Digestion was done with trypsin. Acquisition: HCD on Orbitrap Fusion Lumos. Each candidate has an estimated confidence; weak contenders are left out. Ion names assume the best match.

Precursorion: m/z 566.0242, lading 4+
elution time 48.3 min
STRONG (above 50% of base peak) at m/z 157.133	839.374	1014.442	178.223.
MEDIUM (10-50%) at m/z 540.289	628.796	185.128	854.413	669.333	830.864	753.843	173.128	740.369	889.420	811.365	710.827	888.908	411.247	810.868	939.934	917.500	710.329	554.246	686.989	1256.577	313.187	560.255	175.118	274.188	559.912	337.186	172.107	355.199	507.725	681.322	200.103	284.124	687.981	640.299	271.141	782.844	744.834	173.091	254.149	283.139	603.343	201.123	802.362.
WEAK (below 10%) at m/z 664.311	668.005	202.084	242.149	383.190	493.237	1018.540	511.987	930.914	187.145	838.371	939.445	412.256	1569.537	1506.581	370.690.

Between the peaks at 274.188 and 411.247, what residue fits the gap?
It works out to 137.059, which fits histidine (H) (residue mass 137.059).

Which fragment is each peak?
157.133 -> a2; 172.107 -> internal-QA-CO; 173.091 -> internal-AT; 173.128 -> internal-TV-CO; 175.118 -> y1; 185.128 -> b2; 200.103 -> internal-QA; 201.123 -> internal-TV; 202.084 -> internal-NS; 242.149 -> internal-LQ; 271.141 -> internal-VGN; 274.188 -> y2; 313.187 -> b3; 370.690 -> y6++; 411.247 -> y3; 493.237 -> internal-SYK(gg); 507.725 -> y8++; 540.289 -> y4; 628.796 -> y9++; 669.333 -> y5; 710.329 -> y10++; 710.827 -> y10++ iso1; 740.369 -> y6; 744.834 -> y11-H2O++; 753.843 -> y11++; 810.868 -> y12++; 811.365 -> y12++ iso1; 830.864 -> y13-NH3++; 839.374 -> y13++; 854.413 -> y7; 888.908 -> y14++; 930.914 -> y15-NH3++; 1014.442 -> y8; 1256.577 -> y9

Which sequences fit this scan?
{"ALQATVGNSYK(gg)C(cam)NAEEHVR": "99%"}

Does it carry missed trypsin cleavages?
The peptide contains none.

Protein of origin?
Lysosome-associated membrane glycoprotein 1 (LAMP1, P11279), residues 327 to 345.

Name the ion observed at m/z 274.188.
mz=274.188; ion=y2; description=the last 2 residues (VR), charge 1+

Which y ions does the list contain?
y1, y2, y3, y4, y5, y6, y7, y8, y9, y10, y11, y12, y13 and y14.